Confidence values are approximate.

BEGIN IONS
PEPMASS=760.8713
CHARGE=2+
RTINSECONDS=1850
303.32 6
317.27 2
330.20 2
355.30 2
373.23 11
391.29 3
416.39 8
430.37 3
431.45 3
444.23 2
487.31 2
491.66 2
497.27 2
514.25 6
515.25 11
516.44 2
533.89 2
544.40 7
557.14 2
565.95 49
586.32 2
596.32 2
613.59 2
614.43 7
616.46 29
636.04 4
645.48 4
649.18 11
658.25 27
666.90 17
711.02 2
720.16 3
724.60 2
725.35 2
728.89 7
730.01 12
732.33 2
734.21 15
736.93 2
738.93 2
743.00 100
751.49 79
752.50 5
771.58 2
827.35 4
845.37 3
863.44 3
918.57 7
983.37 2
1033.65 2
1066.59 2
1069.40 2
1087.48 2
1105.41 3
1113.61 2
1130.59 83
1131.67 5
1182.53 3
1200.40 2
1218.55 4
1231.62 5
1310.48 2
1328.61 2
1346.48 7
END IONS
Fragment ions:
303.32: y2+
416.39: y3+
544.40: y4+
658.25: y5+
918.57: y7+
1033.65: y8+
1130.59: y9+
565.95: y9++
1231.62: y10+
616.46: y10++
666.90: y11++
391.29: b4+
863.44: b8+
1105.41: b10+
1218.55: b11+
1346.48: b12+
1113.61: y9-NH3+
373.23: b4-H2O+
732.33: b7-H2O+
845.37: b8-H2O+
1328.61: b12-H2O+
751.49: p-H2O++
1131.67: y9+ iso1
Peptide matches:
1) STTTPDM(ox)INQIQR: 0.99
Share of listed intensity explained: 60% | Bonds covered: 10 of 12 | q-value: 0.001 | Protein match: Carbohydrate kinase domain-containing protein (CGI_10016816, K1RM86)

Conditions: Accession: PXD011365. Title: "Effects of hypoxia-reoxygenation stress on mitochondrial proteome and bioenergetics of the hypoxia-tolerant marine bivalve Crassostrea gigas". Species sampled: Magallana gigas. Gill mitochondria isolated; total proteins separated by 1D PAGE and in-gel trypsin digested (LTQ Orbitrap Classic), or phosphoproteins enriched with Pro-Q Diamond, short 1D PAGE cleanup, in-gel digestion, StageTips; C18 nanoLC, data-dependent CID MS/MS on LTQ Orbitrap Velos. The sample: material: gill mitochondria. The proteins had been digested by trypsin. Fragmentation: CID. MS2 resolution: low (0.5 m/z tolerance).